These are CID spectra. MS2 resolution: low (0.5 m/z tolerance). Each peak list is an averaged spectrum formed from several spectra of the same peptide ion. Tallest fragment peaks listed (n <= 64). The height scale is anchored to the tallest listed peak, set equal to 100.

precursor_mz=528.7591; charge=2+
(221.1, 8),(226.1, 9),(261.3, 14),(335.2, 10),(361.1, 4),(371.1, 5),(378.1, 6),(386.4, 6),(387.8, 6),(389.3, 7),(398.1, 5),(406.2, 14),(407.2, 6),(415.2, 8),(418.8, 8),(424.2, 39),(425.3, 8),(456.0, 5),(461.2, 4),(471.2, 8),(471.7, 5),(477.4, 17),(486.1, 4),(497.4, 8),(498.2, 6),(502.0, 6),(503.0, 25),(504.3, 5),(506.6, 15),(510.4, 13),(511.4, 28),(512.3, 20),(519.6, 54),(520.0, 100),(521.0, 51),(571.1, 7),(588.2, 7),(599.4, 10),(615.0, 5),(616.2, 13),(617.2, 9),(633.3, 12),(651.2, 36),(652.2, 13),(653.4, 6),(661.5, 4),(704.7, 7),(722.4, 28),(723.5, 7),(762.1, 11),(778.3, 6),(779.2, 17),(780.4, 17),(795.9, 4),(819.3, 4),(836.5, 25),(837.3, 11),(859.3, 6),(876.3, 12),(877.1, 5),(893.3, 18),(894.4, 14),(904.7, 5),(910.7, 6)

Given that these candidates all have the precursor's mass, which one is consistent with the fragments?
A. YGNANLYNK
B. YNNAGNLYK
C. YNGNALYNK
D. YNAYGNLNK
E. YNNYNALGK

It's A: YGNANLYNK. Tally of matched b and y ions: 14 for A, 4 for B, 10 for C, 6 for D and 5 for E.

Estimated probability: 99%
Annotated peaks: {"b2": 221.1, "y2": 261.3, "b3": 335.2, "b4 or y3-H2O": 406.2, "y3": 424.2, "y3 isotope": 425.3, "precursor-H2O^2": 520.0, "b6-NH3": 616.2, "b6": 633.3, "y5": 651.2, "y5 isotope": 652.2, "y6": 722.4, "y6 isotope": 723.5, "b7-H2O": 778.3, "b7-NH3": 779.2, "y7": 836.5, "y8 or b8-NH3": 893.3}